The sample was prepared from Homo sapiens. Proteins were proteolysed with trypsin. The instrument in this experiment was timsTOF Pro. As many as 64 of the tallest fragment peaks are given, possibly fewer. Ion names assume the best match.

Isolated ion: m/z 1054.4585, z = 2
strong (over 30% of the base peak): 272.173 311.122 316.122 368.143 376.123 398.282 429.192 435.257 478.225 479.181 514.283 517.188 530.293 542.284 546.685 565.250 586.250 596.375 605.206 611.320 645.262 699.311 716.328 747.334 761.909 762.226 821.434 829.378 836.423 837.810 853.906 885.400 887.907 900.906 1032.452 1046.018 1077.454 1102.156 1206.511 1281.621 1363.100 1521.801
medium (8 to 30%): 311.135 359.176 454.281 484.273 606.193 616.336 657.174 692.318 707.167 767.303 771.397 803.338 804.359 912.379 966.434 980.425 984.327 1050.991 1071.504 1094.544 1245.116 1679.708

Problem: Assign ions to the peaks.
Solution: 311.122: y2 +YE; 747.334: y5 +HWL; 804.359: y6 +G; 1077.454: y9 +DSA; 1206.511: y10 +E; 1679.708: y13 +LC[+71.0371]W; 429.192: b4; 542.284: b5 +L; 716.328: b6 +C[+71.0371]; 887.907: y14-H2O²⁺; 514.283: a5

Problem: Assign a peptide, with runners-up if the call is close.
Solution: ADELLC[+71.0371]WEDSAGHWLYE, 99%

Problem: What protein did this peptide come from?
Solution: Nucleoside diphosphate kinase 3 (NME3, Q13232), residues 153 to 169.

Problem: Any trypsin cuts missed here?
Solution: No missed sites.

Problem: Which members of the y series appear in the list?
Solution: y2, y5, y6, y9, y10 and y13.